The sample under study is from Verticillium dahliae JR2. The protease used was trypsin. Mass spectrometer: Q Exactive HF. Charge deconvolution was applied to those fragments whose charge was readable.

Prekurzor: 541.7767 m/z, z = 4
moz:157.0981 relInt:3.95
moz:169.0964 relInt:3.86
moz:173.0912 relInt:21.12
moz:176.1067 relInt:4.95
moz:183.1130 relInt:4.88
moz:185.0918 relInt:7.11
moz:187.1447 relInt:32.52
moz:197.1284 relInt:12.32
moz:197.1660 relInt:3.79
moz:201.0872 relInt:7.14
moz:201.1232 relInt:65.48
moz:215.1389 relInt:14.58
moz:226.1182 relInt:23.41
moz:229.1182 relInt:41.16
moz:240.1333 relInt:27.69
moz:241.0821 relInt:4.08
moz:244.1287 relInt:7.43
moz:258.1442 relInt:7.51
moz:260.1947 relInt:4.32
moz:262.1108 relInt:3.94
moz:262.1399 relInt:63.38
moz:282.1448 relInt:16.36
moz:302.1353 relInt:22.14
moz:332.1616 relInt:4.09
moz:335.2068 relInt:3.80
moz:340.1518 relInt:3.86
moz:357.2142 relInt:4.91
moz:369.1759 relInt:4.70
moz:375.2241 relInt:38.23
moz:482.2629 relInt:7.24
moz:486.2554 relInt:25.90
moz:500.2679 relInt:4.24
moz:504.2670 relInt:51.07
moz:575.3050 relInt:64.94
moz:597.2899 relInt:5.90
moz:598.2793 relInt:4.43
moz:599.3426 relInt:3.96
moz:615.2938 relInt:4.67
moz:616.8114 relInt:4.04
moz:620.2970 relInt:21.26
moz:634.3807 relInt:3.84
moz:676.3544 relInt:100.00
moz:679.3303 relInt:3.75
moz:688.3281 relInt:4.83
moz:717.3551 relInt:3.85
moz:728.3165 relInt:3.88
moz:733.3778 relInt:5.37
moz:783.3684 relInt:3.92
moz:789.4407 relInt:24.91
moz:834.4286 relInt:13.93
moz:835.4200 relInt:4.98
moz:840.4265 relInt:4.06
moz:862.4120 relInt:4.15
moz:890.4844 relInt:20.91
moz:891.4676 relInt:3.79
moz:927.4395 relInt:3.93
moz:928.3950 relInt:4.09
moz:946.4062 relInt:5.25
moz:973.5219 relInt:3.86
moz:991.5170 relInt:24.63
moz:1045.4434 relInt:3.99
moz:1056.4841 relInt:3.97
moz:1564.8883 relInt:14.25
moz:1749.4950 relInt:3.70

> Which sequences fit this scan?
1. VEEKLDESDKTTLTAEIDK [99%]

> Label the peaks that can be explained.
262.1399: y2
375.2241: y3
504.2670: y4
575.3050: y5
676.3544: y6
789.4407: y7
890.4844: y8
991.5170: y9
783.3684: y14^2
229.1182: b2
486.2554: b4
599.3426: b5
688.3281: b12^2
597.2899: b16^3
244.1287: y2-18
357.2142: y3-18
973.5219: y9-18
717.3551: y13-17^2
340.1518: b3-18
679.3303: b12-18^2
201.1232: a2
173.0912: int(TA)
187.1447: int(TL-28)
197.1284: int(TL-18)
201.0872: int(AE)
215.1389: int(TL)
240.1333: int(EK-18)
258.1442: int(EK)
302.1353: int(TAE)
500.2679: int(EEKL)

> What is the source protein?
Hsp70-like protein (BJF96_g302, A0A2J8E5I6), residues 560 to 578.

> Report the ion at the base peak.
m/z 676.3544 is due to y6, that is, the last 6 residues (TAEIDK), charge 1+.